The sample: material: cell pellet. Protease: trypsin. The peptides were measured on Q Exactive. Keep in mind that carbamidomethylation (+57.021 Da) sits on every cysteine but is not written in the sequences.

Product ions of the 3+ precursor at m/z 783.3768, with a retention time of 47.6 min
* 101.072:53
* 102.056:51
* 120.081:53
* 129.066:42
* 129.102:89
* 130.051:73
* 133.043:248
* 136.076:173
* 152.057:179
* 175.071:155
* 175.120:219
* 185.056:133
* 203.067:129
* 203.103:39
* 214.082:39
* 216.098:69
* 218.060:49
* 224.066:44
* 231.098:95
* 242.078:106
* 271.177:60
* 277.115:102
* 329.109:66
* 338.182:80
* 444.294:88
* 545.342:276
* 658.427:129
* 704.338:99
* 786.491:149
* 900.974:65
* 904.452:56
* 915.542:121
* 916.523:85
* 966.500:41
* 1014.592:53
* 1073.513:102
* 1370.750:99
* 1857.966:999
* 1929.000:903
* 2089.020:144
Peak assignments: 1857.97 (y17+); 1929.00 (y18+); 545.34 (y5+); 133.04 (imm(C(cam))); 175.12 (y1+); 175.07 (a2+); 786.49 (y7+); 2089.02 (y19+); 185.06 (b2-H2O+); 658.43 (y6+); 203.07 (b2+); 242.08 (b3-H2O+); 444.29 (y4+); 900.97 (y16++); 271.18 (y2-NH3+); 101.07 (imm(Q)); 1014.59 (y9+); 102.06 (imm(E)); 218.06 (internal GC); 129.07 (internal AG)
Sequences that fit:
  DSGCAGNCRPTGTVEQLTGVIR: secure
Chemical formula: C93H158N32O35S2; Theoretical neutral mass: 2347.1009 Da; Explained intensity: 70%; Bonds covered: 11 of 21; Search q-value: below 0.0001